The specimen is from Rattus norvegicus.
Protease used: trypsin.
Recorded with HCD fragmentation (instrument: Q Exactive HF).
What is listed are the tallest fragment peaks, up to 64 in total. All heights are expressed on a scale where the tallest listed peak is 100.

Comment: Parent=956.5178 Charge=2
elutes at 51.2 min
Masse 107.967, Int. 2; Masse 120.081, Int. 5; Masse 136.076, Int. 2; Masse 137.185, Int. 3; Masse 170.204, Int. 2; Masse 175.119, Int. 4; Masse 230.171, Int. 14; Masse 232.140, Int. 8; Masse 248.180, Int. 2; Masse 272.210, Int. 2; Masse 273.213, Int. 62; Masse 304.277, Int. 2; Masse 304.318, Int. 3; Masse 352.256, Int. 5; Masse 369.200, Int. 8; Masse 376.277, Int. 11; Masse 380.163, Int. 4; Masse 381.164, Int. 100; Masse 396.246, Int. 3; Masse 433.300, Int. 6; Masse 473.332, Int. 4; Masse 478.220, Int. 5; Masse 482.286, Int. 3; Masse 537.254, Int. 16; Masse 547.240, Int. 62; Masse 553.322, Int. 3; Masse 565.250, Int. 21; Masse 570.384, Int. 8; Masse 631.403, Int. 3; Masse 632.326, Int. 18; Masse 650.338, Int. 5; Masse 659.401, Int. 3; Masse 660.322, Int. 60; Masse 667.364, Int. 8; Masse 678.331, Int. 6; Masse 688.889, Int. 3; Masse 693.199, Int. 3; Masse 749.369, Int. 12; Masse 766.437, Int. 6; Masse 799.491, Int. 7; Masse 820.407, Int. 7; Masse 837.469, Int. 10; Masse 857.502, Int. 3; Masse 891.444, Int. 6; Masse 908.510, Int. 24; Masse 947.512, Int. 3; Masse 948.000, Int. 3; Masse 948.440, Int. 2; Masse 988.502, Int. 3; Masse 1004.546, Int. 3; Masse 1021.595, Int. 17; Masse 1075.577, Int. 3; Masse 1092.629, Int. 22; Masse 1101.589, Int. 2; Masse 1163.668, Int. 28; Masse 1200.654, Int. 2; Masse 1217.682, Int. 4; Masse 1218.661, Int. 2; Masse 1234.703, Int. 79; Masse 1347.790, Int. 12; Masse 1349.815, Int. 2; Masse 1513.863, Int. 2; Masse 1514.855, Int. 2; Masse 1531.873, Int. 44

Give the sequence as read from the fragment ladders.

The precursor appears at m/z 956.5178 with charge 2+; its neutral mass is 1911.021 Da.

Series: y; read from: C-terminus; start: water plus a proton (19.018):
y1 175.119: +156.101 = R
y2 232.140: +57.021 = G
y3 369.200: +137.060 = H
y4 482.286: +113.086 = L/I
y5 553.322: +71.036 = A
y6 667.364: +114.042 = N
y7 766.437: +99.073 = V
y8 837.469: +71.032 = A
y9 908.510: +71.041 = A
y10 1021.595: +113.085 = L/I
y11 1092.629: +71.034 = A
y12 1163.668: +71.039 = A
y13 1234.703: +71.035 = A
y14 1347.790: +113.087 = L/I
y16 1531.873: +184.083 = tentatively P + S, order unknown
MH+ - last y ion: 380.16 = C(+47.98) with the terminal +229.16

b-ion series, N-terminus onward, starting at 1.007 (a proton):
b1 381.164: +380.157 = C(+47.98) with the terminal +229.16
b2 478.220: +97.056 = P
b3 565.250: +87.030 = S
b4 678.331: +113.081 = L/I
b5 749.369: +71.038 = A
b6 820.407: +71.038 = A
b7 891.444: +71.037 = A
b9 1075.577: +184.133 = tentatively A + L/I, order unknown

With a calculated mass of 1911.020 Da, [+229.1629]-C[+47.9847]PSIAAAIAAVNALHGR is the matched peptide. These steps cannot tell L from I.

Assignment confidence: 90%
Identified fragments: 175.12 y1; 230.17 cleaved tag; 232.14 y2; 369.20 y3; 381.16 b1; 478.22 b2; 482.29 y4; 537.25 a3; 547.24 b3-H2O; 553.32 y5; 565.25 b3; 650.34 y6-NH3; 660.32 b4-H2O; 667.36 y6; 678.33 b4; 749.37 b5; 766.44 y7; 820.41 b6; 837.47 y8; 891.44 b7; 908.51 y9; 947.51 precursor-H2O^2+; 948.00 precursor-NH3^2+; 1021.60 y10; 1075.58 b9; 1092.63 y11; 1163.67 y12; 1217.68 y13-NH3; 1234.70 y13; 1347.79 y14; 1513.86 y16-H2O; 1514.86 y16-NH3; 1531.87 y16